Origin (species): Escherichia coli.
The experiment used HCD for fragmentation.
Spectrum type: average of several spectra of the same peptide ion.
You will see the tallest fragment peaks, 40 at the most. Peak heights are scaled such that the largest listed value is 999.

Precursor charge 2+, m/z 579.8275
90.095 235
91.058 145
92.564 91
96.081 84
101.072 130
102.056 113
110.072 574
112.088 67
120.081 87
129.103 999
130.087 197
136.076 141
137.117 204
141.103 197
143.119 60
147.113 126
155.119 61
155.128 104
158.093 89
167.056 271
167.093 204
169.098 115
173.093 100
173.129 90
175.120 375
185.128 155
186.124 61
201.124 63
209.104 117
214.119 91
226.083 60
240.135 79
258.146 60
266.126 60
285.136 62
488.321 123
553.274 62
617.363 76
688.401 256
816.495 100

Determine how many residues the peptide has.
10 amino acid residues.

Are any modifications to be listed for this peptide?
No modifications to list.

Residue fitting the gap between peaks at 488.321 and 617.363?
The gap amounts to 129.042; the matching residue is glutamate (E) at residue mass 129.043.

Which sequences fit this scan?
VNEKAEVTIR
Certainty: 99%
Competing matches: none

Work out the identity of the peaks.
y1 +R at 175.120 | y4 +VTI at 488.321 | y5 +E at 617.363 | y6 +A at 688.401 | y7 +K at 816.495 | b2 +VN at 214.119 | y1-17 at 158.093 | a2 at 186.124 | imm. E at 102.056 | imm. R-17 at 112.088

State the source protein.
Phosphoserine phosphatase (serB, P0AGB0), residues 295 to 304.